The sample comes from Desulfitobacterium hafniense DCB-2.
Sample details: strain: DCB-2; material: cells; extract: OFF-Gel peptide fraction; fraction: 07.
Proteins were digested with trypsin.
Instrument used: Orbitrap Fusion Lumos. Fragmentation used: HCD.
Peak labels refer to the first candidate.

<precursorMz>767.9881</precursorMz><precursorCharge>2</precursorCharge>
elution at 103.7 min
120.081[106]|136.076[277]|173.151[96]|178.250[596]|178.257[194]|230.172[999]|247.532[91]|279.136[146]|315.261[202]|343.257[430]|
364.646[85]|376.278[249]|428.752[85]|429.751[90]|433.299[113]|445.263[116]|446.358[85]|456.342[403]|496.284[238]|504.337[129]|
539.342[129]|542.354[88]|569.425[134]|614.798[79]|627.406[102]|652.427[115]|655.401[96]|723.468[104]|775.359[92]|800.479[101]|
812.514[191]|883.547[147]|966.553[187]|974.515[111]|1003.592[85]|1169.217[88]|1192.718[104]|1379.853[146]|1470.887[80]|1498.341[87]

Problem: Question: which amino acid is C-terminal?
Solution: Lysine, symbol K.

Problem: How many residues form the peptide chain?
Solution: Its length is 9 residues.

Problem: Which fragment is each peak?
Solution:
376.278,y1
539.342,y2
652.427,y3
723.468,y4
966.553,y6
1192.718,y8
343.257,b1
456.342,b2
569.425,b3
812.514,b5
883.547,b6
315.261,a1
136.076,Y immonium
230.172,intact tag

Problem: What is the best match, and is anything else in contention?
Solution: [TMT6plex]-ILIENALYK[TMT6plex]
Probability correct: 99%

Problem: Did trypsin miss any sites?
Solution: Count: 0.

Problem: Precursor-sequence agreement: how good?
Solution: From the calculated m/z, 767.9841, an error of +5.2 ppm follows.

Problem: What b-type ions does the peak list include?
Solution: b1, b2, b3, b5 and b6.

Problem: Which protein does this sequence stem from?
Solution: PAS modulated sigma54 specific transcriptional regulator, Fis family (Dhaf_2509, B8FUC3), residues 651 to 659.